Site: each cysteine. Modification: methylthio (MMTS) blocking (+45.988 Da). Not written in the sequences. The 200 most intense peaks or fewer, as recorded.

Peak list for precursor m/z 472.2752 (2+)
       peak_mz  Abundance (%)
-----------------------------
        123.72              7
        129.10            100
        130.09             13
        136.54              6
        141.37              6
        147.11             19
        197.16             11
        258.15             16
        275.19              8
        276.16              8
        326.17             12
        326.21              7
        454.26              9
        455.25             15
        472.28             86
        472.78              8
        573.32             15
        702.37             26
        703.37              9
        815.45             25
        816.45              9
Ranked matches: {"KIETPVEK": "almost certain"}
PTMs: none | Chemical formula: C42H74N10O14 | Error: -2.9 ppm | Cleavages seen: 5 of 7 | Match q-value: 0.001 | Protein: Replication factor C subunit 1 (AXG93_4697s1070, A0A176VQ97) | Protein positions: 179-186 | Precursor neutral mass: 942.536 Da
Assignments:
129.10 → y1-H2O
130.09 → y1-NH3
147.11 → y1
258.15 → y2-H2O
276.16 → y2
326.17 → int(PVE)
454.26 → b4-H2O
455.25 → b4-NH3
472.28 → p++
472.78 → p++ isotope
573.32 → y5
702.37 → y6
703.37 → y6 isotope
815.45 → y7
816.45 → y7 isotope

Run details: Organism(s): Marchantia polymorpha. Peptides were produced with trypsin as the protease. Fragmentation by HCD; spectra measured on Orbitrap Exploris 480.